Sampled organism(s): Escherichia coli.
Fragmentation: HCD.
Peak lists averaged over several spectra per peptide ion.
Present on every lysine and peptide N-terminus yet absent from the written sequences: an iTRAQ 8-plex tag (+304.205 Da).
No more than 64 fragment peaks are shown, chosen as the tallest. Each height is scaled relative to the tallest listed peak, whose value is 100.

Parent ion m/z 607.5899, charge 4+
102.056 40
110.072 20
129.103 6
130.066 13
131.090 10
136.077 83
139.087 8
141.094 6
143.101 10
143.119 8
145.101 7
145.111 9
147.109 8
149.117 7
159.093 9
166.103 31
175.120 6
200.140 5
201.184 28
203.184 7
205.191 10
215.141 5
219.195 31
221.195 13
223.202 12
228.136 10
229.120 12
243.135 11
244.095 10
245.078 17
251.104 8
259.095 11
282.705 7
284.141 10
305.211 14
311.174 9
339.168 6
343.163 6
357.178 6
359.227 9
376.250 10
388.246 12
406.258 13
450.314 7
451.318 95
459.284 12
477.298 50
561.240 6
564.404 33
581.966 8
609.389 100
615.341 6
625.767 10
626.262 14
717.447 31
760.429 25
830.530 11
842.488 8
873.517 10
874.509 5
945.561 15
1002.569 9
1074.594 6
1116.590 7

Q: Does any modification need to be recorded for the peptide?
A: No.

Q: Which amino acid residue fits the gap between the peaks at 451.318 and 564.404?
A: The two peaks differ by 113.086; this matches leucine or isoleucine (L/I), residue mass 113.084.

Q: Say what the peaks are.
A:
* 451.318 = y1
* 136.077 = imm Y
* 477.298 = b2
* 102.056 = imm E
* 564.404 = y2
* 760.429 = b4
* 305.211 = tag ion
* 406.258 = b1
* 459.284 = b2-H2O
* 873.517 = b5
* 244.095 = internal-EGG
* 228.136 = internal-GGI
* 1002.569 = b6
* 159.093 = imm W
* 842.488 = y4
* 1116.590 = b7
* 282.705 = y2 2+
* 357.178 = internal-LEN
* 339.168 = internal-LEN-H2O
* 343.163 = internal-GGID
* 874.509 = b5 13C

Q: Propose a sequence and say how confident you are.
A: TAPWLENLEGGIDYLK
Probability: 99%

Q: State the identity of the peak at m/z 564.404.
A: The peak at m/z 564.404 comes from y2, that is, the last 2 residues (LK), charge 1+.

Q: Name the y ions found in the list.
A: y1, y2 and y4.

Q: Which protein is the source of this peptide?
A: Nitrite reductase (NADH) large subunit (nirB, P08201), residues 750 to 765.

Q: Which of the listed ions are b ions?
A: b1, b2, b4, b5, b6 and b7.